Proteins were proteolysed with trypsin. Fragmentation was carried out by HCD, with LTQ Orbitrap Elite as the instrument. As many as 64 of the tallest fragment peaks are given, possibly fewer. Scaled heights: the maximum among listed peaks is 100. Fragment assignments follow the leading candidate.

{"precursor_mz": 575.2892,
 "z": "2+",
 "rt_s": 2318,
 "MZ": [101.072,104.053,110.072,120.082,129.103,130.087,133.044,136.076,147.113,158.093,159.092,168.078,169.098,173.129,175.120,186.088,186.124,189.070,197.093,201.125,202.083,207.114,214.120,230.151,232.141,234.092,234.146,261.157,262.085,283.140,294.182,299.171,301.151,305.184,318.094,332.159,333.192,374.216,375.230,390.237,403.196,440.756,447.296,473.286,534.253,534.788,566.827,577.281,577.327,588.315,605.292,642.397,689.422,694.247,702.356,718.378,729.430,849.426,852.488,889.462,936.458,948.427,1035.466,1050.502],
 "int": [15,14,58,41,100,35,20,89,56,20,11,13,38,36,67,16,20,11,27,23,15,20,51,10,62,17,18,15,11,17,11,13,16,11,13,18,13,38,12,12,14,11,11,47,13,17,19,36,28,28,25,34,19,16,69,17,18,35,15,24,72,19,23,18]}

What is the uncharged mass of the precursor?
First m/z − 1.00728, then × 2: 1148.564 Da.

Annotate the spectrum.
y8	936.458
y6	702.356
y1	175.120
b2	214.120
y4	473.286
imm. F	120.082
y3	374.216
y7	849.426
y5	588.315
b2-NH3	197.093
y1-NH3	158.093
a2	186.124
y9	1050.502
b3-H2O	283.140
b3	301.151
imm. Q	101.072
internal VAQ	299.171

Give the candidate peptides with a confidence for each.
VNSFNDVAQR
Confidence in the match: very strong, 99%

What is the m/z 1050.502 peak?
m/z 1050.502, ion y9, the last 9 residues (NSFNDVAQR), charge 1+.

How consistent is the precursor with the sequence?
The calculated m/z comes out at 575.2860, for an error of +5.6 ppm.

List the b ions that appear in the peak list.
b2 and b3.